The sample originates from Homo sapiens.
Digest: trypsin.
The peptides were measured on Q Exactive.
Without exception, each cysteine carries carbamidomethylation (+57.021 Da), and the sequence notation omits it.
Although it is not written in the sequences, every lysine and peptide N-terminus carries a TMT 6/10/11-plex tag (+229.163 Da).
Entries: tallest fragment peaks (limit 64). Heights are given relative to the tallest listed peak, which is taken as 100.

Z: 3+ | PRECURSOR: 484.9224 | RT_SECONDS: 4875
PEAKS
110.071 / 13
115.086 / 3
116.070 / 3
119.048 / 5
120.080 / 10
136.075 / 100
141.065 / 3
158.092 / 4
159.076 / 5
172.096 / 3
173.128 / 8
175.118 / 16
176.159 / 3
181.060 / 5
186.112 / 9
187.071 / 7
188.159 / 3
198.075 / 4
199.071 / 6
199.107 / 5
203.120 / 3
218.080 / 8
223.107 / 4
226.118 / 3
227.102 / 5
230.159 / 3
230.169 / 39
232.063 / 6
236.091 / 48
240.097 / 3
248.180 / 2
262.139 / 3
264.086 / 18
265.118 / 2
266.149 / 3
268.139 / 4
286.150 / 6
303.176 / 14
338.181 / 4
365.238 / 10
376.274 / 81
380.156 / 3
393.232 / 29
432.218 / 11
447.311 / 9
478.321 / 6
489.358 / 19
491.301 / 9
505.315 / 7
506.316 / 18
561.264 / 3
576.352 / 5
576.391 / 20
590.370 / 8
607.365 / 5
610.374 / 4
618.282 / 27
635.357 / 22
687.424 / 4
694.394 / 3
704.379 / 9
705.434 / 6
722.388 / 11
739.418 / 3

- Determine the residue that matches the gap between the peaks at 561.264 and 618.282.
  Peak-to-peak difference 57.018; matches glycine (G), residue mass 57.021.

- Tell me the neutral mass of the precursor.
  1451.745 Da, where the mass equals 3 times (m/z − 1.00728).

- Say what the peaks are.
    175.118 y1
  303.176 y2
  432.218 y3
  561.264 y4
  618.282 y5
  393.232 b1
  506.316 b2
  635.357 b3
  722.388 b4
  158.092 y1-17
  286.150 y2-17
  704.379 b4-18
  365.238 a1
  478.321 a2
  607.365 a3
  694.394 a4
  159.076 internal GE-28
  187.071 internal GE
  136.075 immonium Y
  230.169 intact tag

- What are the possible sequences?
  * YLESLGEEQR (99%)

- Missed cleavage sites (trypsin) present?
  The peptide contains none.

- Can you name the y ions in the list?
  y1, y2, y3, y4 and y5.

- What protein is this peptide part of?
  Nucleobindin-1 (NUCB1, Q02818), residues 190 to 199.